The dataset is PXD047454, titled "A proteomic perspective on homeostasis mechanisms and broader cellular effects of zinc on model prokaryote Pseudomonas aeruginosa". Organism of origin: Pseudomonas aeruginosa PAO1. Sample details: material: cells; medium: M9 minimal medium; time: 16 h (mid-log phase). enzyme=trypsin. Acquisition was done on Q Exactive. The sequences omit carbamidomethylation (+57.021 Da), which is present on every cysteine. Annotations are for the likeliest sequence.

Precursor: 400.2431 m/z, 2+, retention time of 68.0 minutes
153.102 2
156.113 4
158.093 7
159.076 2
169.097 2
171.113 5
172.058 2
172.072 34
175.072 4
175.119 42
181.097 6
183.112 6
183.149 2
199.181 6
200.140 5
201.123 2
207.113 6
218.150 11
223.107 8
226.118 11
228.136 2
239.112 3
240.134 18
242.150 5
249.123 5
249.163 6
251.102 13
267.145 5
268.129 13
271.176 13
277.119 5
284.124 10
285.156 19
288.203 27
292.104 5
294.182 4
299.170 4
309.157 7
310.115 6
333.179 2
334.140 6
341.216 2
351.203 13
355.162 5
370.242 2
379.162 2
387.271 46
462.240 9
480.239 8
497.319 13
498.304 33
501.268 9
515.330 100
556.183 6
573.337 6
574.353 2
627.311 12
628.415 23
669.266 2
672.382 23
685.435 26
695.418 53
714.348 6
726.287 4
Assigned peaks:
175.119: y1 +R
288.203: y2 +L
387.271: y3 +V
515.330: y4 +Q
628.415: y5 +L
685.435: y6 +G
172.072: b2 +NG
285.156: b3 +L
158.093: y1-NH3
271.176: y2-NH3
370.242: y3-NH3
497.319: y4-H2O
498.304: y4-NH3
267.145: b3-H2O
268.129: b3-NH3
171.113: GL internal
200.140: QV-CO internal
228.136: QV internal
242.150: LQ internal
299.170: GLQ internal
341.216: LQV internal
Peptide candidates:
* NGLQVLR | 0.99
Chemical formula: C34H62N12O10
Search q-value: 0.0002
Protein match: Protein translocase subunit SecD (secD, Q9HXI1)
Organism: Pseudomonas aeruginosa
Observed mass: 798.472 Da
Order not shown by the fragments: none